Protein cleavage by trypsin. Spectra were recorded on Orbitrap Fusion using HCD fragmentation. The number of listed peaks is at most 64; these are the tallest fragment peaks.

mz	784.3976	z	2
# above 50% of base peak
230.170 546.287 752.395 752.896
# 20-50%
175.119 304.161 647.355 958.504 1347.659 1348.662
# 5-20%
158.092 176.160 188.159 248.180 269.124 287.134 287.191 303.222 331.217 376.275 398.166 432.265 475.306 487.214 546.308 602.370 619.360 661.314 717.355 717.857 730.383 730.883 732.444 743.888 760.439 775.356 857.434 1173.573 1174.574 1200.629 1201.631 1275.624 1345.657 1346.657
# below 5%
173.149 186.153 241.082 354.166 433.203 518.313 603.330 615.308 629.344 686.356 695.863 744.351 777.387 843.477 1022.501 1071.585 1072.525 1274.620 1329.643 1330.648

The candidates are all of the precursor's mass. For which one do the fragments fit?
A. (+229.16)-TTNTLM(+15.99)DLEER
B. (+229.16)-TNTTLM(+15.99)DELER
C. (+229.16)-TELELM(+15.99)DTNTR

The answer is A.

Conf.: 0.99
Ion assignments: 158.092 -> y1-NH3, 175.119 -> y1, 230.170 -> intact tag, 287.134 -> y2-NH3, 303.222 -> a1, 304.161 -> y2, 331.217 -> b1, 432.265 -> b2, 433.203 -> y3, 518.313 -> a3, 546.287 -> y4, 546.308 -> b3, 619.360 -> a4, 629.344 -> b4-H2O, 647.355 -> b4, 661.314 -> y5, 732.444 -> a5, 744.351 -> y6-CH4SO, 752.395 -> p-CH4SO²⁺, 752.896 -> p-CH4SO²⁺ isotope, 760.439 -> b5, 843.477 -> b6-CH4SO, 857.434 -> y7-CH4SO, 958.504 -> b7-CH4SO, 1022.501 -> b7, 1071.585 -> b8-CH4SO, 1072.525 -> y9-CH4SO, 1173.573 -> y10-CH4SO, 1174.574 -> y10-CH4SO isotope, 1200.629 -> b9-CH4SO, 1201.631 -> b9-CH4SO isotope